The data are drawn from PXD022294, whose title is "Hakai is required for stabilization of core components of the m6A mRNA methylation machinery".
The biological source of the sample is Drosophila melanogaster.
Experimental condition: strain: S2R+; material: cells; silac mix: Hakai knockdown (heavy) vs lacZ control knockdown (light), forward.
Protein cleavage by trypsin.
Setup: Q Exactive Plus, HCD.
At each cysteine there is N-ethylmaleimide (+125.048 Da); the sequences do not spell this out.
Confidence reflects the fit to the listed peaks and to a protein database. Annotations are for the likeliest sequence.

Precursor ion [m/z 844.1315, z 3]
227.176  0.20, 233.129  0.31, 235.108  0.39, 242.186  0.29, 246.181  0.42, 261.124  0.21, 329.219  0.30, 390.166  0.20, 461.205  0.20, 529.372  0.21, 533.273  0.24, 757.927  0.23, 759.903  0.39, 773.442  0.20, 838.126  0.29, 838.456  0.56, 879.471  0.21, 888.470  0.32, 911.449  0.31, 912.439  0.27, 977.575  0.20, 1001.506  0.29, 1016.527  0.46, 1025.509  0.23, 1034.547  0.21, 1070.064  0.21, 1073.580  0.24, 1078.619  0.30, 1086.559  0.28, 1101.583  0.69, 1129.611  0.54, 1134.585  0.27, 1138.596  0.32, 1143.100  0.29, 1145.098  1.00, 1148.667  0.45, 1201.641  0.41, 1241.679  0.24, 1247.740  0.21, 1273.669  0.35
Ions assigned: b2 = 242.186 | y2 = 246.181 | b3 = 329.219 | y5 = 529.372 | b13^2+ = 757.927 | y7 = 773.442 | parent-H2O^3+ = 838.126 | parent-NH3^3+ = 838.456 | b15^2+ = 879.471 | y8 = 888.470 | b17^2+ = 1001.506 | y9 = 1016.527 | b9 = 1073.580 | b19^2+ = 1086.559 | y19^2+ = 1101.583 | y10 = 1129.611 | b20-NH3^2+ = 1134.585 | b20^2+ = 1143.100 | y20^2+ = 1145.098 | y21^2+ = 1201.641 | b11 = 1273.669
Proposed peptide: KLSPIYEELAEKLQDEDVAIVK [0.99]
Monoisotopic mass: 2529.3578 Da
Precursor error: +5.9 ppm
Protein: Protein disulfide-isomerase (ERp60, Q3YMU0)
Residues: 399-420
Protein's organism: Drosophila melanogaster
Order not shown by the fragments: P4-L9, A10-E11, E16-D17, V18-A19, V21-K22